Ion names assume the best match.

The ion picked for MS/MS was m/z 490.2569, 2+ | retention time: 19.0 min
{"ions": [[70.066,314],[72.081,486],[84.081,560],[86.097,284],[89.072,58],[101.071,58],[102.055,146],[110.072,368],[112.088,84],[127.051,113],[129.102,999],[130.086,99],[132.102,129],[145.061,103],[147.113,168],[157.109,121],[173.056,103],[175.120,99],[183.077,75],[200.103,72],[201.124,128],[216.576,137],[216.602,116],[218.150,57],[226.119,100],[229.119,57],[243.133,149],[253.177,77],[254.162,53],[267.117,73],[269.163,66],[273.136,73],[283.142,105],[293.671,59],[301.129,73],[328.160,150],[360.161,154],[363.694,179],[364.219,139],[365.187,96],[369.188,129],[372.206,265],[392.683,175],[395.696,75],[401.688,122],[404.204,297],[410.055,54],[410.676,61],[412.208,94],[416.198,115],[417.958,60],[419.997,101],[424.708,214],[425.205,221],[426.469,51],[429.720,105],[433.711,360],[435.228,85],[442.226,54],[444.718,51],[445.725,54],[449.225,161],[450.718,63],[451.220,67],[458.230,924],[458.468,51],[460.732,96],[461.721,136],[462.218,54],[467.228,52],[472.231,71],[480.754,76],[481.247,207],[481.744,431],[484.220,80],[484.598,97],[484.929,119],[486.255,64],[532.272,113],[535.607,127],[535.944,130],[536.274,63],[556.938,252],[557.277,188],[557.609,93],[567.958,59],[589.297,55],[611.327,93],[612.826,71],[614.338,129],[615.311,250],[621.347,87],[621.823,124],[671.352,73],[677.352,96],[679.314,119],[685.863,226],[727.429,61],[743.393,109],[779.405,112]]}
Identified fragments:
132.102	y1 +L
269.163	y2 +H
611.327	y5 +DRA
412.208	y7++ +PD
254.162	b2 +RP
369.188	b3 +D
484.220	b4 +D
424.708	b7++ +RAH
416.198	b7-NH3++
481.247	precursor-H2O++
481.744	precursor-NH3++
70.066	imm. P
86.097	imm. L/I
110.072	imm. H
112.088	imm. R-NH3
Candidate: RPDDRAHL 55%; or something else 45%
Precursor neutral mass: 978.499 Da

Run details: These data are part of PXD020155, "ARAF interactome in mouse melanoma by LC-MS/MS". The sample originates from Mus musculus. The sample: strain: NRAS-mutated mouse melanoma cells; material: cultured melanoma cells; medium: HAM F-12 with 10% fetal bovine serum; extract: anti-ARAF immunoprecipitation, on-bead tryptic digest. The peptides result from digestion with trypsin. Acquisition: HCD on Q Exactive HF-X.